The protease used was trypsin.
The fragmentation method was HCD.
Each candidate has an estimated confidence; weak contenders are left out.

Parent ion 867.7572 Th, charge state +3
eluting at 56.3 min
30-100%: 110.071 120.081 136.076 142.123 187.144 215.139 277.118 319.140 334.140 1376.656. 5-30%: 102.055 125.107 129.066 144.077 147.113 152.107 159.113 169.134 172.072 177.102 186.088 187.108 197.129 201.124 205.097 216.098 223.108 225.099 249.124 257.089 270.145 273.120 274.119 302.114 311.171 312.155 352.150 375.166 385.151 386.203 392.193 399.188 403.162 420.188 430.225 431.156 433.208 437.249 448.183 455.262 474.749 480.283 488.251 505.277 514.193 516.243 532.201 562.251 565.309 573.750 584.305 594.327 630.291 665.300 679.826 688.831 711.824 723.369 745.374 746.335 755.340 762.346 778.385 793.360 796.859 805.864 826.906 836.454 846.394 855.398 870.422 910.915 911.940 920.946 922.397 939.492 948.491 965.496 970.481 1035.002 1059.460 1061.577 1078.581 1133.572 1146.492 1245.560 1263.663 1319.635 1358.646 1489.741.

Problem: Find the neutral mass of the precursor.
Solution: Multiplying (m/z − 1.00728) by 3 gives a neutral mass of 2600.250 Da.

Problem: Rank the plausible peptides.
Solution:
1. LTNGFEVTSYIGGEGHNLQEHSVI: 0.99

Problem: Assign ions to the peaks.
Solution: 102.06: imm E | 110.07: imm H | 120.08: imm F | 136.08: imm Y | 144.08: int(NG-CO) | 159.11: int(SV-CO) | 172.07: int(NG) | 177.10: int(GF-CO) | 187.11: int(SV) | 187.14: a2+ | 197.13: b2-H2O+ | 201.12: int(VT) | 205.10: int(GF) | 215.14: b2+ | 216.10: int(TN) | 225.10: int(HS) | 249.12: int(FE-CO) | 273.12: int(TNG) | 277.12: int(FE) | 311.17: b3-H2O+ | 312.16: b3-NH3+ | 319.14: int(NGF) | 334.14: int(GFE) | 352.15: int(TSY) | 386.20: b4+ | 420.19: int(TNGF) | 433.21: int(GFEV) | 437.25: y4-H2O+ | 448.18: int(NGFE) | 455.26: y4+ | 516.24: b5-NH3+ | 584.31: y5+ | 679.83: y13-H2O++ | 688.83: y13++ | 745.37: y14++ | 826.91: y15++ | 870.42: y16++ | 911.94: y17-H2O++ | 920.95: y17++ | 939.49: y8+ | 970.48: y18++ | 1035.00: y19++ | 1133.57: y10+ | 1319.64: y12+ | 1358.65: y13-H2O+ | 1376.66: y13+ | 1489.74: y14+

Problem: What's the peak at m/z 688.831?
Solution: Identity of m/z 688.831: y13++ - the last 13 residues (GGEGHNLQEHSVI), charge 2+.

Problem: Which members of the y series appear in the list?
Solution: y4, y5, y8, y10, y12, y13, y14, y15, y16, y17, y18 and y19.